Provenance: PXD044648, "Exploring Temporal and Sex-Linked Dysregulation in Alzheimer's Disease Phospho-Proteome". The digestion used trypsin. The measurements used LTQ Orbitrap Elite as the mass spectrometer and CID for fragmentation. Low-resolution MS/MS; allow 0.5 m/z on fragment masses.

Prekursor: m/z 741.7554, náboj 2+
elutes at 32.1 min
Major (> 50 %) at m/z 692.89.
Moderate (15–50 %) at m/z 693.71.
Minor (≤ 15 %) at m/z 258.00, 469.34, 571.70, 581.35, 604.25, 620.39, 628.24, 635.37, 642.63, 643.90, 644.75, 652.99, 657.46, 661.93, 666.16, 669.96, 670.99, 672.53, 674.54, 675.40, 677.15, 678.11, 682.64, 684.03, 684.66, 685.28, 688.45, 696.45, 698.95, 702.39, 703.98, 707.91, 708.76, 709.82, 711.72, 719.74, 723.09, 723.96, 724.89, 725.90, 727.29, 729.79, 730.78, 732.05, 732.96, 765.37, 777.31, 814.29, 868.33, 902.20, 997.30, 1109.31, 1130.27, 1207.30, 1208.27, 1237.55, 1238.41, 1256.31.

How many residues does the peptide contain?
The peptide is 12 residues long.

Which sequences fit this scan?
KGS[+79.9663]LDS[+79.9663]DNDDEK [near certain, 99%]

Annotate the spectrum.
- precursor-H3PO4++, 692.89
- precursor-H2O++, 732.96
- b7-H3PO4, 765.37
- y7, 902.20
- b10-H3PO4, 1109.31
- b10, 1207.30
- b10 M+1, 1208.27
- b11-H3PO4, 1238.41

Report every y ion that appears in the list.
y7.

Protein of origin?
Anion exchange protein (Slc4a4, E9Q8N8), residues 1024 to 1035.